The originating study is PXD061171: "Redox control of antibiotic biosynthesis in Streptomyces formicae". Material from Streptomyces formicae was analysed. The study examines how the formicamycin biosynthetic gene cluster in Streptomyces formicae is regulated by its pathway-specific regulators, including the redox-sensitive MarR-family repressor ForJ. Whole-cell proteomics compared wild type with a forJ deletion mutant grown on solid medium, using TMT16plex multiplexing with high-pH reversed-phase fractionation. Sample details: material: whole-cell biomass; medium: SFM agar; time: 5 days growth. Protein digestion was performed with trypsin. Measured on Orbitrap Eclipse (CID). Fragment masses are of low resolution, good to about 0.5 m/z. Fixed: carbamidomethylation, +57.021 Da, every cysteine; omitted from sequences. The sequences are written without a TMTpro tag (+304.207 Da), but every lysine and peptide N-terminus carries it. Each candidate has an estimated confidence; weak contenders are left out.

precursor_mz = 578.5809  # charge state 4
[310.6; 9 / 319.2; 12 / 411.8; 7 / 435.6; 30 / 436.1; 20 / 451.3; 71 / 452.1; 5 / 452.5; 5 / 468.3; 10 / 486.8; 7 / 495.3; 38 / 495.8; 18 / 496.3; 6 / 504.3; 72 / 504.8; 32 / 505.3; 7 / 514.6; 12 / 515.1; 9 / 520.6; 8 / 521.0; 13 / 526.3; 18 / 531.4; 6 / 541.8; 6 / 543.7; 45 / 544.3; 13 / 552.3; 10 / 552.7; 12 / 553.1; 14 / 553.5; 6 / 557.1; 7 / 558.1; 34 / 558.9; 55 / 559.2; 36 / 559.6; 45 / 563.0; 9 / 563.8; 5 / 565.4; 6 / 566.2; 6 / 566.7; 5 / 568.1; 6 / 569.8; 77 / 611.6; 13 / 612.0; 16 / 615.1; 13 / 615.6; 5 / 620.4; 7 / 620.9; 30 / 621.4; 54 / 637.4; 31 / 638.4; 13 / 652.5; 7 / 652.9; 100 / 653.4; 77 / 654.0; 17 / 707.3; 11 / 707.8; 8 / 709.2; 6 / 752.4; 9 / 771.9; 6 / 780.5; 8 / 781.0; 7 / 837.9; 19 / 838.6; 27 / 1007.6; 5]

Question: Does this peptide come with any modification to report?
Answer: No modification to report.

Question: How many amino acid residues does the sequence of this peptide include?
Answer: Number of residues: 12.

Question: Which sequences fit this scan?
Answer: HKPDFAPGTDWK
Chance of being right: 0.99

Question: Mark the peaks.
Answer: 319.2 (y2++), 451.3 (y1), 452.1 (y1 isotope), 468.3 (b7+++), 504.3 (y6++), 543.7 (b4++), 559.2 (b10+++), 620.4 (y2-NH3), 621.4 (b11+++), 637.4 (y2), 638.4 (y2 isotope), 652.9 (b6++), 752.4 (y3), 780.5 (b9++), 837.9 (b10++), 1007.6 (y6)

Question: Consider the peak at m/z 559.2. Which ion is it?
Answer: That peak, m/z 559.2, is b10+++: the first 10 residues (HKPDFAPGTD), charge 3+.

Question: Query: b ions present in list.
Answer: b4, b6, b7, b9, b10 and b11.

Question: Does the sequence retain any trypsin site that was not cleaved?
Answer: None.

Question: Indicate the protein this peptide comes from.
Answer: D-alanyl-D-alanine carboxypeptidase (KY5_2768c, A0A291Q8D9), residues 191 to 202.